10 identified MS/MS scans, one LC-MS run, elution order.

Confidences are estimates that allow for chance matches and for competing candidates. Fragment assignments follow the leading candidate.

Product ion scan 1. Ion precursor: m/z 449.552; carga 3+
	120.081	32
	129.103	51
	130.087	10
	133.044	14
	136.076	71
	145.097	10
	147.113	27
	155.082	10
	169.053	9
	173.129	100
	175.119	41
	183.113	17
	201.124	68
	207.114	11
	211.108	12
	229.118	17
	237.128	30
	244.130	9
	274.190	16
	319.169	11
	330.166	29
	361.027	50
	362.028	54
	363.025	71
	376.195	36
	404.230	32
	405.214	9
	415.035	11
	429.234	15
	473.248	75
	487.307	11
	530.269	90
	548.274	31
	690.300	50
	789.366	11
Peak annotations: 175.119 = y1, 376.195 = y4, 473.248 = y5, 237.128 = y5 2+, 530.269 = y6, 690.300 = y7, 789.366 = y8, 201.124 = b2, 330.166 = b3, 429.234 = b4, 183.113 = b2-H2O, 173.129 = a2, 155.082 = internal-GP, 211.108 = internal-EV-H2O, 229.118 = internal-EV, 133.044 = imm. C(cam)
Likeliest peptide: SLEVEVC(+57.02)GPGSGR
Conf.: 99%
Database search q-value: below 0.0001

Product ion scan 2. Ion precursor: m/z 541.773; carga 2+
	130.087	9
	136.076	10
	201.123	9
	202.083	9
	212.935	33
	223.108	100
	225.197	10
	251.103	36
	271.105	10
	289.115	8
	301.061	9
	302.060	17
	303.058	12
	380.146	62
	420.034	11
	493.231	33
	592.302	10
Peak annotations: 251.103 = b2, 380.146 = b3, 493.231 = b4, 592.302 = b5, 223.108 = a2, 201.123 = internal-SI, 202.083 = internal-SN, 271.105 = internal-SNS-H2O, 289.115 = internal-SNS, 136.076 = imm. Y
Likeliest peptide: SYEIVSNSIA
Conf.: 90%
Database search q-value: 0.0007

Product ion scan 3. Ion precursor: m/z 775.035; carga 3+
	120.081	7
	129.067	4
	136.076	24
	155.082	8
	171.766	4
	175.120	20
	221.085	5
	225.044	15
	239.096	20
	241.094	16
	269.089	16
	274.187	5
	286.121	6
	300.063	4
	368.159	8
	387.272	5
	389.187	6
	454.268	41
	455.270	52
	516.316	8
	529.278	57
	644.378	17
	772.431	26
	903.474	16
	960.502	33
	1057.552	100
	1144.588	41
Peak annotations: 175.120 = y1, 274.187 = y2, 387.272 = y3, 516.316 = y4, 644.378 = y5, 772.431 = y6, 903.474 = y7, 960.502 = y8, 1057.552 = y9, 529.278 = y9 2+, 1144.588 = y10, 269.089 = b4-NH3, 368.159 = b5-NH3, 155.082 = internal-PG, 120.081 = imm. F, 136.076 = imm. Y
Likeliest peptide: GNGGVFGQGGGYQSPGMQQELVR
Conf.: 90%
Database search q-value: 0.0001

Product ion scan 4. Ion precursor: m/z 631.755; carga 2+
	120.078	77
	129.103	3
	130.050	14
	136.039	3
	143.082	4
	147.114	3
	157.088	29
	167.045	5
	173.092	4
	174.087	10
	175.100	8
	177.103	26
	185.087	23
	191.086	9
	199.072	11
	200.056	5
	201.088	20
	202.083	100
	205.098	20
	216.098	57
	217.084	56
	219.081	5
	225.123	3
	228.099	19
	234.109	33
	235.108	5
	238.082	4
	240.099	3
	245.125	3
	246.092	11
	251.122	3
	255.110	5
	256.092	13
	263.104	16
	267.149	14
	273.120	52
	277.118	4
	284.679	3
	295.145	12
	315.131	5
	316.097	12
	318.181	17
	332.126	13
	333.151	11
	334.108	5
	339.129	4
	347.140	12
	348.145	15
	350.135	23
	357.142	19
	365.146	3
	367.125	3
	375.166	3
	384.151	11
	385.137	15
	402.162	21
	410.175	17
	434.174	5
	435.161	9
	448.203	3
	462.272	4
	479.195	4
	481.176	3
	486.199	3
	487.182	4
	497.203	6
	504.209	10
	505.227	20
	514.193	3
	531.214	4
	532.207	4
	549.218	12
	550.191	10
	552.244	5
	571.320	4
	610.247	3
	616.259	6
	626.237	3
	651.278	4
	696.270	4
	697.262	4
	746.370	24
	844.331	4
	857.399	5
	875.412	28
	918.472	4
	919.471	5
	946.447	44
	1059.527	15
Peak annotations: 234.109 = y2, 365.146 = y3, 202.083 = b2, 273.120 = b3, 402.162 = b4, 216.098 = y2-H2O, 217.084 = y2-NH3, 347.140 = y3-H2O, 434.174 = y4-H2O, 696.270 = y6-H2O, 255.110 = b3-H2O, 256.092 = b3-NH3, 384.151 = b4-H2O, 385.137 = b4-NH3, 532.207 = b5-NH3, 174.087 = a2, 245.125 = a3, 315.131 = internal-NAE, 316.097 = internal-DSM-H2O, 332.126 = internal-FDS-H2O, 334.108 = internal-DSM, 350.135 = internal-FDS, 410.175 = internal-FFD, 481.176 = internal-FDSM, 497.203 = internal-FFDS
Likeliest peptide: SNAEFFDSMNT
Conf.: 98%
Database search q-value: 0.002

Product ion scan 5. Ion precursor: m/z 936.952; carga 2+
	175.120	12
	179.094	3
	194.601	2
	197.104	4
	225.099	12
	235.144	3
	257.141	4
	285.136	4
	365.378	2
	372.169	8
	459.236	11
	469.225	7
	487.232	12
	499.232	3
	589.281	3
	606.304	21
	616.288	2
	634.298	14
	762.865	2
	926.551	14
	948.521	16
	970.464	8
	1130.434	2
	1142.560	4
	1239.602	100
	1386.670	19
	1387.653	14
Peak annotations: 175.120 = y1, 970.464 = y8, 1142.560 = y10, 1239.602 = y11, 1386.670 = y12, 487.232 = b4, 634.298 = b5, 469.225 = b4-H2O, 616.288 = b5-H2O, 235.144 = a2, 459.236 = a4, 606.304 = a5, 197.104 = internal-SH-CO, 225.099 = internal-SH, 257.141 = internal-HF-CO, 285.136 = internal-HF, 372.169 = internal-SHF
Likeliest peptide: YVSHFPTAGEFVTFDR
Conf.: 90%
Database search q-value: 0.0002

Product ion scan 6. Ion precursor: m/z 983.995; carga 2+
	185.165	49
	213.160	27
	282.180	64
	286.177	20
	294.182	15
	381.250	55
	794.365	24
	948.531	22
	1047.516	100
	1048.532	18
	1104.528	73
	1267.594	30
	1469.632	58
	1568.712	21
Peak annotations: 294.182 = y2, 794.365 = y7, 1047.516 = y10, 1104.528 = y11, 1267.594 = y12, 1469.632 = y14, 1568.712 = y15, 213.160 = b2, 282.180 = b3-H2O, 381.250 = b4-H2O, 185.165 = a2, 286.177 = internal-SVV
Likeliest peptide: VISVVSDYGPGVDAENAFK
Conf.: 90%
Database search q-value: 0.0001

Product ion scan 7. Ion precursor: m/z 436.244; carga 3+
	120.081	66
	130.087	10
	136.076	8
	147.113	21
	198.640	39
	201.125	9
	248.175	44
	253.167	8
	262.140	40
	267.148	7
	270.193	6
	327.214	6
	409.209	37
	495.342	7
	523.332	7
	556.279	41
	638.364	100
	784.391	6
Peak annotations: 147.113 = y1, 262.140 = y2, 409.209 = y3, 556.279 = y4, 784.391 = y6, 270.193 = b2, 327.214 = b3, 523.332 = b5, 638.364 = b6, 130.087 = y1-NH3, 253.167 = b2-NH3, 495.342 = a5, 120.081 = imm. F
Likeliest peptide: LRGPVDIFFDK
Conf.: 99%
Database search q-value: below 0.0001

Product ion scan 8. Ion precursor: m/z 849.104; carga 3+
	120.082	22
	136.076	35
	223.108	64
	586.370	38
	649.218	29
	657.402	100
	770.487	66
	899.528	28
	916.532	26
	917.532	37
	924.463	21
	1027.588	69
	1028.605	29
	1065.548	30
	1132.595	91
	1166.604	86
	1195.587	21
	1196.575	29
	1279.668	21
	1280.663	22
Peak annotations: 586.370 = y5, 657.402 = y6, 770.487 = y7, 899.528 = y8, 1027.588 = y10, 924.463 = b8, 136.076 = imm. Y
Likeliest peptide: C(+57.02)IIVHEATLTC(+57.02)GYGAELAALVQR
Conf.: 90%
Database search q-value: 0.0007

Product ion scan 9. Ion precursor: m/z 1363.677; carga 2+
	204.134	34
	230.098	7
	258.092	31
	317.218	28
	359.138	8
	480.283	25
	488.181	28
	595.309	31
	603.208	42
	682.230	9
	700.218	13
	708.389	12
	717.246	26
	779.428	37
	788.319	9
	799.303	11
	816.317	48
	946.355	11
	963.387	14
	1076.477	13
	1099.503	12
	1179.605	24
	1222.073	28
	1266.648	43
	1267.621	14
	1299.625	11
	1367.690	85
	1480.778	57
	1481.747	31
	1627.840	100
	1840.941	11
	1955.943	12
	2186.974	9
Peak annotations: 204.134 = y2, 317.218 = y3, 480.283 = y4, 595.309 = y5, 708.389 = y6, 779.428 = y7, 1179.605 = y11, 1266.648 = y12, 1367.690 = y13, 1480.778 = y14, 1627.840 = y15, 1840.941 = y17, 1955.943 = y18, 1222.073 = y22 2+, 1099.503 = b10, 230.098 = internal-PC(+57.02)-CO, 258.092 = internal-PC(+57.02), 359.138 = internal-PC(+57.02)T, 488.181 = internal-PC(+57.02)TE, 603.208 = internal-PC(+57.02)TED, 717.246 = internal-PC(+57.02)TEDN
Likeliest peptide: IGIPC(+57.02)TEDNVFITSGSQQALDYLGK
Conf.: 99%
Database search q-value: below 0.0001

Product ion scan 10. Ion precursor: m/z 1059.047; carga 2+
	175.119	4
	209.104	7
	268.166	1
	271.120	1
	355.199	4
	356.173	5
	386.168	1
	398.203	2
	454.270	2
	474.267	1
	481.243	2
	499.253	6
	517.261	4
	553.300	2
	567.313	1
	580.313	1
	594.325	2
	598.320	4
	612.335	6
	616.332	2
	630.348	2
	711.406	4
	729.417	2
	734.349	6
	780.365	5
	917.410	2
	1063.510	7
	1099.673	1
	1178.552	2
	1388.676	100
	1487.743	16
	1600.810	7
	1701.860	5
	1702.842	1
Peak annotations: 175.119 = y1, 474.267 = y4, 734.349 = y6, 1063.510 = y9, 1178.552 = y10, 1388.676 = y12, 1487.743 = y13, 1600.810 = y14, 1701.860 = y15, 517.261 = b6, 630.348 = b7, 729.417 = b8, 398.203 = b5-H2O, 499.253 = b6-H2O, 612.335 = b7-H2O, 711.406 = b8-H2O
Likeliest peptide: LGSSATLVPLDITDMEALDR
Conf.: 90%
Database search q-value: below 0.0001

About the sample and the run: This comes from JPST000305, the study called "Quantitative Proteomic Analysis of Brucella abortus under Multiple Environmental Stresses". organism=Brucella abortus. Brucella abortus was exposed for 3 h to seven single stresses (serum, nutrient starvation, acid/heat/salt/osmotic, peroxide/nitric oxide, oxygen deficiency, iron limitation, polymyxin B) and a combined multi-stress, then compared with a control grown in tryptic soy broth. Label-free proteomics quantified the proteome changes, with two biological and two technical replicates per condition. Sample conditions: strain: 104-M; material: cells. Proteins were digested with trypsin. Instrument of acquisition: Q Exactive.